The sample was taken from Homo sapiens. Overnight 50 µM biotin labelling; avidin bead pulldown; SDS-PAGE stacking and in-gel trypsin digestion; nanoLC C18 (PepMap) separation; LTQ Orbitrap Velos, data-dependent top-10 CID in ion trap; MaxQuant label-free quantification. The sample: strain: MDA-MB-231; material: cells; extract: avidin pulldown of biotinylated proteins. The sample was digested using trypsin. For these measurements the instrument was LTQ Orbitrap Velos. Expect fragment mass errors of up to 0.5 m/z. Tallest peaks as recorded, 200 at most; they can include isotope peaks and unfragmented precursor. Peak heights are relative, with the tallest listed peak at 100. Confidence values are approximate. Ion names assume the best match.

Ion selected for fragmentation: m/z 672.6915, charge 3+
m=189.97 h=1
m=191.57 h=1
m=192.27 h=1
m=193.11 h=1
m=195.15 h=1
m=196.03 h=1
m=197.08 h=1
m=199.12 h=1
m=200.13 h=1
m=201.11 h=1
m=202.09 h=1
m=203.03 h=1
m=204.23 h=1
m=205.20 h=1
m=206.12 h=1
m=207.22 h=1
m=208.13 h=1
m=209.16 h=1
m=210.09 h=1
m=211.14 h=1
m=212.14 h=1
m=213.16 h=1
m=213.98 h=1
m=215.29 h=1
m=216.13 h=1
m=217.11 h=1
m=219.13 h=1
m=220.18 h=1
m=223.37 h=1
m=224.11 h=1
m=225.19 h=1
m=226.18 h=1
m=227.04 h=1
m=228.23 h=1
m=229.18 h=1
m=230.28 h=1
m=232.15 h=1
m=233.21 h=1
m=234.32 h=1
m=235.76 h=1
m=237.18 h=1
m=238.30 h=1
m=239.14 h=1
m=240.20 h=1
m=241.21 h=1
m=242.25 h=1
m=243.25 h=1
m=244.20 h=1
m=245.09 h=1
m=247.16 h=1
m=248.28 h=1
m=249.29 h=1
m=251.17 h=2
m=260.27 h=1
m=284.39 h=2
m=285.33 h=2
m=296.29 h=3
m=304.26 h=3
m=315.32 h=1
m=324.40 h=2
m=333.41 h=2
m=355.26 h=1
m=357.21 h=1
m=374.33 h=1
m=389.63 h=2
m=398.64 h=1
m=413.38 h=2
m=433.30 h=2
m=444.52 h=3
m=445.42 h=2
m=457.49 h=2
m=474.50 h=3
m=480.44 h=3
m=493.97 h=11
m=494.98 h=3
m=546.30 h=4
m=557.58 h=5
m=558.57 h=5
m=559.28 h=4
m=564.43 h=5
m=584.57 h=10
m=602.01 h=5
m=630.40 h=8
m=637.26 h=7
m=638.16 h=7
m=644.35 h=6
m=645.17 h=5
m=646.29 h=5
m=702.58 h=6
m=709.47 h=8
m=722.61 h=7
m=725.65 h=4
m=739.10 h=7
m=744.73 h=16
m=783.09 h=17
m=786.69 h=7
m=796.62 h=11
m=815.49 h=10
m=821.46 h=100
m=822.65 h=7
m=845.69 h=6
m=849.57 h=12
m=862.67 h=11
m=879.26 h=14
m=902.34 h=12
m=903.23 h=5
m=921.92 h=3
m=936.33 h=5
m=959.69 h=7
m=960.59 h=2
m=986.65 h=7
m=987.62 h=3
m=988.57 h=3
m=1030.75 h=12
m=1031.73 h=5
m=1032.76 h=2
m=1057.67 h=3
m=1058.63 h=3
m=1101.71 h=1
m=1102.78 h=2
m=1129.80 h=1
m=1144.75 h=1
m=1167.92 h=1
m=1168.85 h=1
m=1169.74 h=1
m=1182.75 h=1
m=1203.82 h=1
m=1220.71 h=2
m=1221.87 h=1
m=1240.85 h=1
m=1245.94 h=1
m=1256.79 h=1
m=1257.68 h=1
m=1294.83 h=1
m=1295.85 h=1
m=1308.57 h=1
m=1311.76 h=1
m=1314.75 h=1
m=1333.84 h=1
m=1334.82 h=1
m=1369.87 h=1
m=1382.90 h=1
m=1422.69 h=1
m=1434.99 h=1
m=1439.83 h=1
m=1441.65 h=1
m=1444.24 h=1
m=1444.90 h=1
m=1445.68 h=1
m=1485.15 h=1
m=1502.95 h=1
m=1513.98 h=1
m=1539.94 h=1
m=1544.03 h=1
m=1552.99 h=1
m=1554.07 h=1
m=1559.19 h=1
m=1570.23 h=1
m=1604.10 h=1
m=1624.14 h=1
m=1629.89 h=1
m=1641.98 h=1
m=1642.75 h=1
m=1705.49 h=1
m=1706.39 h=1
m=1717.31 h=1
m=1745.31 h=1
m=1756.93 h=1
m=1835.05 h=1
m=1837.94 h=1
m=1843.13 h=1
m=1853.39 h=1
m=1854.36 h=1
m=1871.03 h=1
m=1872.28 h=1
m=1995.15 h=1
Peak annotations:
  702.58 y6
  849.57 y7
  986.65 y8
  493.97 y8++
  1057.67 y9
  902.34 y16++
  796.62 b7
  959.69 b8
  480.44 b8++
  1030.75 b9
  584.57 b10++
  722.61 b12++
  786.69 b13++
  821.46 b14++
  879.26 b15++
  296.29 b2-NH3
  564.43 b5-H2O
  960.59 b8 M+1
  987.62 y8 M+1
  1031.73 b9 M+1
  1058.63 y9 M+1
Sequences that fit:
1. [+57.0215]-RVPATTLYAHFEQANIK (confidence 85%)
Chemical formula: C91H142N26O26
Theoretical neutral mass: 2015.0589 Da
Precursor error: -3.1 ppm
Explained intensity: 50%
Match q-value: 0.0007
Source protein: Nucleoporin p54 (NUP54, Q7Z3B4)
Protein positions: 255-271
Organism: Homo sapiens